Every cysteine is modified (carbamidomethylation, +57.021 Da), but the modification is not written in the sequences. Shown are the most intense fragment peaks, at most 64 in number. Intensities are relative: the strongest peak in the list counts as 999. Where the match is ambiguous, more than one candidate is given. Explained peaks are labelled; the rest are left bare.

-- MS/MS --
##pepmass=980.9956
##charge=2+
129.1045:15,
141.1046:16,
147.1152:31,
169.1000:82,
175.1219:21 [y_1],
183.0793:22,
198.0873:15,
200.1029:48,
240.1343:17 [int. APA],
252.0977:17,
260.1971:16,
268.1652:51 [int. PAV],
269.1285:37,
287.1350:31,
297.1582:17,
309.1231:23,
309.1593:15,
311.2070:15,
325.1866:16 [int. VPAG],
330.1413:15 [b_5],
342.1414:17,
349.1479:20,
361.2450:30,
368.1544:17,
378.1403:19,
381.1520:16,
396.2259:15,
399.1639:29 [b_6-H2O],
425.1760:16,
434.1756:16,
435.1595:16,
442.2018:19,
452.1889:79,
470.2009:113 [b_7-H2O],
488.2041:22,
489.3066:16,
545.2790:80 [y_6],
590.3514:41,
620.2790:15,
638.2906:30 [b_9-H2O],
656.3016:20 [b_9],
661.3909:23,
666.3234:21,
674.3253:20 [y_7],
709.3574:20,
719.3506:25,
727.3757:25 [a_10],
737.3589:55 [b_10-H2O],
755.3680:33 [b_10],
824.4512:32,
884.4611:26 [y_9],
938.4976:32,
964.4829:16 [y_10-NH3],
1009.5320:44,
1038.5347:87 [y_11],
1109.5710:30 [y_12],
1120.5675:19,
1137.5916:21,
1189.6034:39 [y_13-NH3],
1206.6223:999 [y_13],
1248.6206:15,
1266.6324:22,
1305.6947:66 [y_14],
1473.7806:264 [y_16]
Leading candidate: GAGSGSAPAVPAGPPLEGGAGQR [fairly high, 90%]
Modifications: none; Monoisotopic mass: 1959.9763 Da; Intensity explained: 66%; Backbone bonds with an ion: 10 of 22; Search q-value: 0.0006; Observed mass: 1959.977 Da; Residues whose order the peaks leave open: G1-G5, S6-A7, P8-A9, G13-P14, P15-L16, G18-Q22

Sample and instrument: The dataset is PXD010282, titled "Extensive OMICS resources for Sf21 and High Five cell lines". Species in the dataset: Spodoptera frugiperda and Trichoplusia ni. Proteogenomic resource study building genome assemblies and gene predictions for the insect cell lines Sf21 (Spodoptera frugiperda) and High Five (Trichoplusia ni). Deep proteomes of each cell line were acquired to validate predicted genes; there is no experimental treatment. Recorded for this sample: strain: Sf21; material: cells; extract: tryptic peptides, high pH reversed-phase prefractionated; method: MaxQuant Andromeda peak list, HCD FTMS. Enzyme used for proteolysis: trypsin. Fragment peaks have been charge-reduced to 1+ wherever their charge could be determined.